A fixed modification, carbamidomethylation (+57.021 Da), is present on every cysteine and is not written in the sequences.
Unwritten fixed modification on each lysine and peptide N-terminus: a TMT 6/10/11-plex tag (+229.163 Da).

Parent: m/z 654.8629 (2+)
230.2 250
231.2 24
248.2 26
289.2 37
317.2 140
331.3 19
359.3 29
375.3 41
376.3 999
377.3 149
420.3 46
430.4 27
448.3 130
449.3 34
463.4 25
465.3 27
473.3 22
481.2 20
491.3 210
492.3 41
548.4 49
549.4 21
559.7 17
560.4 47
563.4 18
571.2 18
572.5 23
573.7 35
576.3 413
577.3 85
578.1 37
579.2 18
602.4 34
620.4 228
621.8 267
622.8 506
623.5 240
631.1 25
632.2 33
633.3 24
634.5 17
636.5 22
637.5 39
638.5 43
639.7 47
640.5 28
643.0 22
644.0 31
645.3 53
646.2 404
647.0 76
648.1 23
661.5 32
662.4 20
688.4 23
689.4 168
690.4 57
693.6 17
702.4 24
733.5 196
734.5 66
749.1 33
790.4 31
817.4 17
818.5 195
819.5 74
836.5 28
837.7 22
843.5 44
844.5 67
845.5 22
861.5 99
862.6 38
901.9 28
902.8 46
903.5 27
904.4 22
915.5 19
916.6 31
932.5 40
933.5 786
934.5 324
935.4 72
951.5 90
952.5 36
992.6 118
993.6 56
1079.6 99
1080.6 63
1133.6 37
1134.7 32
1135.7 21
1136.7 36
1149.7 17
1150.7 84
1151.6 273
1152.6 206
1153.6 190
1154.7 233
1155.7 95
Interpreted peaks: y1 376.3, y2 491.3, y3 620.4, y4 733.5, y5 861.5, y6 992.6, b1 317.2, b2 448.3, b3 576.3, b4 689.4, b5 818.5, b6 933.5, y1-NH3 359.3, y2-H2O 473.3, y3-H2O 602.4, y5-H2O 843.5, y5-NH3 844.5, b2-H2O 430.4, b6-H2O 915.5, a1 289.2, a2 420.3, a3 548.4, a4 661.5, precursor-H2O^2 646.2, y1 13C 377.3, b2 13C 449.3, y2 13C 492.3, b3 13C 577.3, b4 13C 690.4, y4 13C 734.5, b5 13C 819.5, y5-NH3 13C 845.5, y5 13C 862.6, b6 13C 934.5, y6 13C 993.6
Sequences that fit:
1) SMQIEDK	0.99
PTMs: only the fixed ones
Theoretical neutral mass: 1307.7161 Da
Intensity explained: 57%
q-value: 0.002
Precursor neutral mass: 1307.711 Da

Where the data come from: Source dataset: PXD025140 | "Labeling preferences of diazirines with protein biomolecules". Origin (species): Homo sapiens. Recorded for this sample: strain: SK-N-SH; material: cells; extract: streptavidin enrichment of probe-labelled proteins, tryptic peptides; fraction: fraction 3. The digest was prepared with trypsin. The measurements used Orbitrap Fusion as the mass spectrometer and CID for fragmentation. Fragment tolerance: 0.5 m/z.